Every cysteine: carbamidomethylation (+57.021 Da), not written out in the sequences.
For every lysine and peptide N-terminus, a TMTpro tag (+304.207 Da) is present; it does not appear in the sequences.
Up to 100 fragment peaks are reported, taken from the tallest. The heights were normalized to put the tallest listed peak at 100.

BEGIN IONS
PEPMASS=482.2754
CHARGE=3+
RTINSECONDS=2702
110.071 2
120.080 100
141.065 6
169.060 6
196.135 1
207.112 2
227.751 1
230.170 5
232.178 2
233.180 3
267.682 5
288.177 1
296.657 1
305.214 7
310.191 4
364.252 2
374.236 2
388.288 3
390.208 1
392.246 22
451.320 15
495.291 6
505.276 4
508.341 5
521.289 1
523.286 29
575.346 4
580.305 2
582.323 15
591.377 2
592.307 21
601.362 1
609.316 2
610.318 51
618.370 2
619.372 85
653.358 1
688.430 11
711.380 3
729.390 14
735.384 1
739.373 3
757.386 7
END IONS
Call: SMSFPT(-h2o)GK (fairly high)
Modified residues: dehydration on T6
Monoisotopic mass: 1443.8041 Da
Mass error: +0.2 ppm
Intensity explained: 69%
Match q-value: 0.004
From protein: Exosome complex component 10 (EXOSC10, Q01780)
Protein positions: 866-873
Taxon: Homo sapiens
Order taken from the database: none
What each peak is: 120.080 [imm F] | 141.065 [int(T(-h2o)G)] | 305.214 [whole tag] | 364.252 [a1] | 392.246 [b1] | 451.320 [y1] | 495.291 [a2] | 505.276 [b2-H2O] | 508.341 [y2] | 523.286 [b2] | 582.323 [a3] | 591.377 [y3] | 592.307 [b3-H2O] | 610.318 [b3] | 688.430 [y4] | 729.390 [a4] | 739.373 [b4-H2O] | 757.386 [b4]

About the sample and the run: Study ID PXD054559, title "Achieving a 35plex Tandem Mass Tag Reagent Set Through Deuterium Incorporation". Sample from Homo sapiens. Conditions of this sample: material: cells. Digestion: trypsin. Frag. method: HCD.